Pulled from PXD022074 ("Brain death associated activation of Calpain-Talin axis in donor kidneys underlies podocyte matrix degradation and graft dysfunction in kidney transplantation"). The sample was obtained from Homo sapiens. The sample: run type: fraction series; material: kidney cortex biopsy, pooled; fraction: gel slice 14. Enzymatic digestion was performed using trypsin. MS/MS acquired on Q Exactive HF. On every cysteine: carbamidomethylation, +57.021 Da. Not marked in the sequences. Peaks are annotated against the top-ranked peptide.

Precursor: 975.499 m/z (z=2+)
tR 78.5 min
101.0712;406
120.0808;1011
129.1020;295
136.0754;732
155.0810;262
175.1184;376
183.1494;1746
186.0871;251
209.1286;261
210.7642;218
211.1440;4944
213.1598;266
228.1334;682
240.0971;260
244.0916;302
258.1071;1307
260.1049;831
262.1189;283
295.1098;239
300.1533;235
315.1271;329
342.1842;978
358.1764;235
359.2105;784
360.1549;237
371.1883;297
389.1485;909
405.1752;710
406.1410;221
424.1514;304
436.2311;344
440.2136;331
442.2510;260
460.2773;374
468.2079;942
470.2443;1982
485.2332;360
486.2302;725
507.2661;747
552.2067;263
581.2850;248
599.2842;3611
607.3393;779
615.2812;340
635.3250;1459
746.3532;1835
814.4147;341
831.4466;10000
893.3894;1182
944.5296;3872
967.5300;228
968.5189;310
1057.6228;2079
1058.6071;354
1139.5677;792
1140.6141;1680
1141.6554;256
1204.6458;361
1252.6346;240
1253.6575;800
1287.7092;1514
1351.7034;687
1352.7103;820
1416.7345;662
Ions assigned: 175.1184 = y1 +R, 436.2311 = y3 +NF, 507.2661 = y4 +A, 635.3250 = y6 +GA, 831.4466 = y8 +PV, 944.5296 = y9 +L, 1057.6228 = y10 +I, 1204.6458 = y11 +M(+15.99), 211.1440 = b2 +(+26.02)-LA, 342.1842 = b3 +M, 470.2443 = b4 +Q, 599.2842 = b5 +E, 746.3532 = b6 +F, 893.3894 = b7 +M(+15.99), 814.4147 = y8-NH3, 183.1494 = a2, 442.2510 = a4, 186.0871 = internal-AN, 228.1334 = internal-VGA, 240.0971 = internal-QE-H2O, 258.1071 = internal-QE, 260.1049 = internal-MQ, 262.1189 = internal-NF, 295.1098 = internal-FM(+15.99), 389.1485 = internal-MQE, 405.1752 = internal-QEF, 406.1410 = internal-EFM(+15.99)-H2O, 424.1514 = internal-EFM(+15.99), 101.0712 = imm. Q, 120.0808 = imm. F
Proposed sequence: (+26.02)-LAMQEFM(+15.99)ILPVGAANFR (fairly confident, 90%)
PTMs: an acetaldehyde adduct on the N-terminus and oxidation on M7 | Matched intensity: 72% | Protein match: Alpha-enolase (ENO1, P06733) | Location: 163-179 | Organism: Homo sapiens | Observed mass: 1948.983 Da